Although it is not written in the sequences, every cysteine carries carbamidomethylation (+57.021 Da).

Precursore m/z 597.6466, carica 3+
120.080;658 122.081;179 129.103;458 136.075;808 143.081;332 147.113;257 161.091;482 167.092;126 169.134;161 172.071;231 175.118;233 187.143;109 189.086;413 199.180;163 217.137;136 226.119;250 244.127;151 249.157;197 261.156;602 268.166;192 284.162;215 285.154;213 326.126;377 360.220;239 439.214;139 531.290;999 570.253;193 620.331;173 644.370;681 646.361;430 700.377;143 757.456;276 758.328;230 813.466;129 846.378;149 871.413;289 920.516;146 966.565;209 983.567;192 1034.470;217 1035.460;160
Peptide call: STLMGHMLYLLGNVNK
ID confidence: very strong
Mods: none
Theoretical neutral mass: 1789.9219 Da
Mass error: -2.2 ppm
Share of listed intensity explained: 61%
Backbone bonds with an ion: 9 of 15
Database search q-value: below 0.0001
Measured neutral mass: 1789.918 Da
Residues the ladder does not order: S1-T2, L3-M7, G12-N13
Matched peaks:
mz,ion
147.11,y1
261.16,y2
360.22,y3
531.29,y5
644.37,y6
757.46,y7
920.52,y8
189.09,b2
758.33,b7
871.41,b8
1034.47,b9
129.10,y1-H2O
244.13,y2-NH3
284.16,b3-H2O
161.09,a2
172.07,int. GN
285.15,int. LGN
326.13,int. MGH
136.08,immonium Y

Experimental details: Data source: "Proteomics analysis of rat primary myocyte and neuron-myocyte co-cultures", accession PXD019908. Sample: Rattus norvegicus. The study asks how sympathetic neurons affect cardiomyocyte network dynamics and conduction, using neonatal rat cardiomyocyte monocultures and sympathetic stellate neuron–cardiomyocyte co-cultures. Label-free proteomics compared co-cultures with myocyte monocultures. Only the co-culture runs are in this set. Digestion protease: trypsin. Spectra from Q Exactive.